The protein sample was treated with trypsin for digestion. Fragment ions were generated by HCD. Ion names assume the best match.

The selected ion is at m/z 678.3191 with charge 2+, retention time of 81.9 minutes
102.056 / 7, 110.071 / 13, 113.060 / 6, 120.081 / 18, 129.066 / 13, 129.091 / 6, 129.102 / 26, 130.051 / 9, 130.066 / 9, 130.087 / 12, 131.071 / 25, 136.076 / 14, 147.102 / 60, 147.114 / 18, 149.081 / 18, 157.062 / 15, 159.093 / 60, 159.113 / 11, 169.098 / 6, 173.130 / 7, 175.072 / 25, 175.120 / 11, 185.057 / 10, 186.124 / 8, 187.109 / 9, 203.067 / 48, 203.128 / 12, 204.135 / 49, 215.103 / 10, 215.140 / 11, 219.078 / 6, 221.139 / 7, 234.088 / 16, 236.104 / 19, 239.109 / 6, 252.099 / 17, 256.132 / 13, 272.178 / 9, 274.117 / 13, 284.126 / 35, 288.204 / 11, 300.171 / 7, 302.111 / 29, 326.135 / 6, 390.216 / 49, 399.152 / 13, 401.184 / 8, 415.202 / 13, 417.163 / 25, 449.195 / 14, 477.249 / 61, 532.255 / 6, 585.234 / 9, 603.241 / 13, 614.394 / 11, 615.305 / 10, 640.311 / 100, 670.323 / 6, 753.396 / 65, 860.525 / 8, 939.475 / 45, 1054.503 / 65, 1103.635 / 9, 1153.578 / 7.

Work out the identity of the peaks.
147.114 (y(1) +K), 204.135 (y(2) +G), 390.216 (y(3) +W), 477.249 (y(4) +S), 640.311 (y(5) +Y), 753.396 (y(6) +I), 939.475 (y(7) +W), 1054.503 (y(8) +D), 1153.578 (y(9) +V), 203.067 (b(2) +N[+0.9840]S), 417.163 (b(4) +VD), 603.241 (b(5) +W), 129.102 (y(1)-H2O), 130.087 (y(1)-NH3), 186.124 (y(2)-H2O), 187.109 (y(2)-NH3), 185.057 (b(2)-H2O), 284.126 (b(3)-H2O), 399.152 (b(4)-H2O), 585.234 (b(5)-H2O), 175.072 (a(2)), 215.103 (int VD), 272.178 (int WI-CO), 274.117 (int SW), 300.171 (int WI), 401.184 (int VDW), 415.202 (int DWI), 136.076 (immonium Y), 159.093 (immonium W)

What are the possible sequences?
N[+0.9840]SVDWIYSWGK
Probability correct: 99%

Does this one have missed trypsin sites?
No missed cleavages.

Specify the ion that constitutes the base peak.
m/z 640.311 is assigned as y(5), that is, the last 5 residues (YSWGK), charge 1+.